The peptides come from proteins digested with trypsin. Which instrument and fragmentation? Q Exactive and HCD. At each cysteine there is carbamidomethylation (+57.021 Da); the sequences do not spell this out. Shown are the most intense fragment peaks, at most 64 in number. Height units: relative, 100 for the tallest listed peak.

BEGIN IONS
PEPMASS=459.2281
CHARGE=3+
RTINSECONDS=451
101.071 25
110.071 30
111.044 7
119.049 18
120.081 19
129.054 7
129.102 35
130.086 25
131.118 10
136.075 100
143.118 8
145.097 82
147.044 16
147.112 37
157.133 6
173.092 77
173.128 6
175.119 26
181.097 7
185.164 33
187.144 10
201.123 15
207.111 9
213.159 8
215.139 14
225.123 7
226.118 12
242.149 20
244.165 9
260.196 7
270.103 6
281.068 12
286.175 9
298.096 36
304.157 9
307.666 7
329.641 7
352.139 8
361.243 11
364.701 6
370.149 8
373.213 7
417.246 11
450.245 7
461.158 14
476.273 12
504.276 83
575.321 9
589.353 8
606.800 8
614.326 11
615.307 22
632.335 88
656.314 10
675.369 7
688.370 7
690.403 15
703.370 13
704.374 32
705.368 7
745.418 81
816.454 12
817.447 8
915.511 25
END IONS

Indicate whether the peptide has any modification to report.
No reportable modification.

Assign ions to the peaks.
101.071 = imm(Q); 110.071 = imm(H); 129.102 = y1-H2O; 130.086 = y1-NH3; 136.075 = imm(Y); 147.112 = y1; 260.196 = y2; 286.175 = y5-H2O++; 361.243 = y3; 461.158 = b3; 476.273 = y4; 589.353 = y5; 606.800 = y10++; 690.403 = y6; 915.511 = y8

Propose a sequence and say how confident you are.
YCHPQTIDTIK - near certain

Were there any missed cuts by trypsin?
No, none.

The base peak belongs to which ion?
Ion imm(Y) is the peak at m/z 136.075: the immonium ion of tyrosine.

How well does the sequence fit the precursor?
A theoretical m/z of 459.2273 puts the error at +1.7 ppm.

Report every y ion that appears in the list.
y1, y2, y3, y4, y5, y6, y8 and y10.